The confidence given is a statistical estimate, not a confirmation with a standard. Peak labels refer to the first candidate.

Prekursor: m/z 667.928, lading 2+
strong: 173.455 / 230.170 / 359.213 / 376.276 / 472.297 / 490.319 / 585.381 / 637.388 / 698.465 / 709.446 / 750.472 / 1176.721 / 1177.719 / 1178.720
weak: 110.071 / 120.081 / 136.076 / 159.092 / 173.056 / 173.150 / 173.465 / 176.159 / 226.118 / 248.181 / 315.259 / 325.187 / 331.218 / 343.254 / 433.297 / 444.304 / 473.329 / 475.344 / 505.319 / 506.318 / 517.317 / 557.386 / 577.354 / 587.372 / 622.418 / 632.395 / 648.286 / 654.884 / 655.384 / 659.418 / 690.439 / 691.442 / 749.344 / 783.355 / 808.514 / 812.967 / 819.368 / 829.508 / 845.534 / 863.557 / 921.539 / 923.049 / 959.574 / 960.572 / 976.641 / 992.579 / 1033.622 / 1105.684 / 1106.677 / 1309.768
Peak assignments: 120.081 -> immonium F; 230.170 -> cleaved tag; 331.218 -> a1; 359.213 -> b1; 376.276 -> y1; 444.304 -> a2; 472.297 -> b2; 490.319 -> y2; 557.386 -> a3; 585.381 -> b3; 637.388 -> y3; 659.418 -> p-NH3^2; 698.465 -> b4; 750.472 -> y4; 845.534 -> b5; 863.557 -> y5; 959.574 -> b6; 976.641 -> y6
Putative IDs: {"(+229.16)-ELLIFNK(+229.16)": "very high"}
Calculated monoisotopic mass: 1333.8375 Da
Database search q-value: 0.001
Protein: Poly [ADP-ribose] polymerase 1 (PARP1, P09874)
Taxon: Homo sapiens
Precursor neutral mass: 1333.841 Da

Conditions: The material is from Homo sapiens. The sample: material: sperm from semen; clinical group: normal. Protease: trypsin. Tandem mass spectra were obtained on Orbitrap Fusion by means of HCD fragmentation.